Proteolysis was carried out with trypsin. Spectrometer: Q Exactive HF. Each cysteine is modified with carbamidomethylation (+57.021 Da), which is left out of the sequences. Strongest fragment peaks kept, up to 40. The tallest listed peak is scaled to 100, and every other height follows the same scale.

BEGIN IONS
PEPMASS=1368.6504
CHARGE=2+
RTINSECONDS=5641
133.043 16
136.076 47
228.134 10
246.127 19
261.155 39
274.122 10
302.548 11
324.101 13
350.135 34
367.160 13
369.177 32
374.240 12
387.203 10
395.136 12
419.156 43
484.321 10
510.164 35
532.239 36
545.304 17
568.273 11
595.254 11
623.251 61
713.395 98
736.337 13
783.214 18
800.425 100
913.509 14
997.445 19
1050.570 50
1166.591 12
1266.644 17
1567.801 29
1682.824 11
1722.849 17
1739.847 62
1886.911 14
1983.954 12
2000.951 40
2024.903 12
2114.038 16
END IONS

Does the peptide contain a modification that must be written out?
No.

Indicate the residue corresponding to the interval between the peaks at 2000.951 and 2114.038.
The spacing of 113.087 matches leucine or isoleucine (L/I), whose residue mass is 113.084.

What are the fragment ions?
y2 +NK	261.155
y3 +I	374.240
y5 +GN	545.304
y7 +PA	713.395
y8 +S	800.425
y9 +I	913.509
y10 +H	1050.570
y12 +TD	1266.644
y15 +SIT	1567.801
y16 +D	1682.824
y17 +G	1739.847
y18 +F	1886.911
y19 +N	2000.951
y20 +L	2114.038
b3 +DAY	350.135
b4 +C	510.164
b5 +L	623.251
b6 +L	736.337
b8 +NF	997.445
y19-NH3	1983.954
a5	595.254
internal LN	228.134
internal CL-CO	246.127
internal CL	274.122
internal YC	324.101
internal CLL	387.203
internal AYC	395.136
imm. C(cam)	133.043
imm. Y	136.076

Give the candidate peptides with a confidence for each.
{"DAYCLLNFGDSITTDHISPAGNINK": "99%"}

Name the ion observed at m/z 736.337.
Peak at m/z 736.337, assigned b6: the first 6 residues (DAYCLL), charge 1+.

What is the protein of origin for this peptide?
Aconitate hydratase (KK1_034738, A0A151RMM1), residues 754 to 778.

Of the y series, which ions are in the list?
y2, y3, y5, y7, y8, y9, y10, y12, y15, y16, y17, y18, y19 and y20.